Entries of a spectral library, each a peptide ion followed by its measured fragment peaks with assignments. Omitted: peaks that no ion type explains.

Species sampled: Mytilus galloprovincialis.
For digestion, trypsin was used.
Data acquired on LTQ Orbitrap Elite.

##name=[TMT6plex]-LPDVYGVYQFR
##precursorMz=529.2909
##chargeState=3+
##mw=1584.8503
Mass|Abund|Ion
101.07|12|imm(Q)
112.09|11|imm(R-NH3)
120.08|37|imm(F)
136.08|999|imm(Y)
175.12|75|y1
193.10|13|internal-YG-CO
213.09|31|internal-PD
221.09|32|internal-YG
230.17|182|tag ion
235.14|17|internal-VY-CO
248.14|17|internal-QF-CO
263.14|14|internal-VY
276.13|11|internal-QF
292.13|77|internal-YQ
305.16|78|y2-NH3
315.26|161|a1
320.16|33|internal-VYG
322.19|45|y2
343.25|335|b1
415.21|22|y10^3
433.22|42|y3-NH3
450.25|65|y3
555.33|869|b3
596.28|24|y4-NH3
613.31|230|y4
626.41|61|a4
654.40|195|b4
712.38|63|y5
752.38|13|y6-NH3
769.40|281|y6
789.47|12|a5
817.46|28|b5
874.49|67|b6
932.46|79|y7
Certainty: 99%

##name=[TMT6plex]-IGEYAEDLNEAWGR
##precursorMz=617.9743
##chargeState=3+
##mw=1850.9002
Mass|Abund|Ion
102.05|199|imm(E)
136.08|287|imm(Y)
159.09|367|imm(W)
175.12|225|y1
215.11|159|y2-NH3
230.17|574|tag ion
400.28|165|b2
489.26|298|y4
501.32|247|a3
529.32|999|b3
600.29|143|y5-H2O
664.38|242|a4
692.38|468|b4
732.34|212|y6
763.42|500|b5
845.43|182|y7
960.45|238|y8
1007.48|371|b7
Certainty: 99%